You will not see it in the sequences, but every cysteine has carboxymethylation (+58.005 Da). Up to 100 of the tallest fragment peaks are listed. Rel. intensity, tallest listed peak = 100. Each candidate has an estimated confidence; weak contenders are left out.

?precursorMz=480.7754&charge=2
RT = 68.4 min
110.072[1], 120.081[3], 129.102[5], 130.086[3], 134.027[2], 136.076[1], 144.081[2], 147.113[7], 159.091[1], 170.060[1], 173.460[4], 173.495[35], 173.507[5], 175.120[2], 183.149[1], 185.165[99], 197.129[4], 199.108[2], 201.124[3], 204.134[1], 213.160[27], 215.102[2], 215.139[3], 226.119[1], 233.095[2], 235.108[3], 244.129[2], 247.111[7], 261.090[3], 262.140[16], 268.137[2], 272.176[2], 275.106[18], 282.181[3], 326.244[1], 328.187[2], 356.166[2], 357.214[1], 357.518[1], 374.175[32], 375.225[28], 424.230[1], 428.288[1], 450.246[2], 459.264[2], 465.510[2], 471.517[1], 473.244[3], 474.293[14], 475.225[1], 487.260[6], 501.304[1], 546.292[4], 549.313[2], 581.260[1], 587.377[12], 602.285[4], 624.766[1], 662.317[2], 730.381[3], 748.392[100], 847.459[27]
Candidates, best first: {"IVCLVLDK": "99%"}
Mods: only the fixed ones | Molecular formula: C43H77N9O13S | Monoisotopic mass: 959.5362 Da | Precursor mass error: +0.1 ppm | Explained intensity: 80% | Cleavages seen: 7 of 7 | Measured neutral mass: 959.536 Da
Matched peaks: {"y6": 748.392, "a2": 185.165, "b3": 374.175, "y3": 375.225, "b2": 213.160, "y7": 847.459, "int(CL)": 275.106, "y2": 262.140, "y4": 474.293, "y5": 587.377, "int(CL-CO)": 247.111, "y1": 147.113, "b4": 487.260, "y1-H2O": 129.102, "int(VCLV)": 473.244, "y1-NH3": 130.086, "y6-H2O": 730.381, "int(VC)": 261.090, "int(VLD)": 328.187, "y2-H2O": 244.129, "b3-H2O": 356.166, "int(VC-CO)": 233.095, "a4": 459.264, "y3-H2O": 357.214, "int(LVL)": 326.244, "y7++": 424.230}

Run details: The sample was prepared from Sus scrofa. Experimental condition: material: vocal fold; treatment: decellularized. Proteins were proteolysed with trypsin. Mass spectrometer used: Orbitrap Fusion.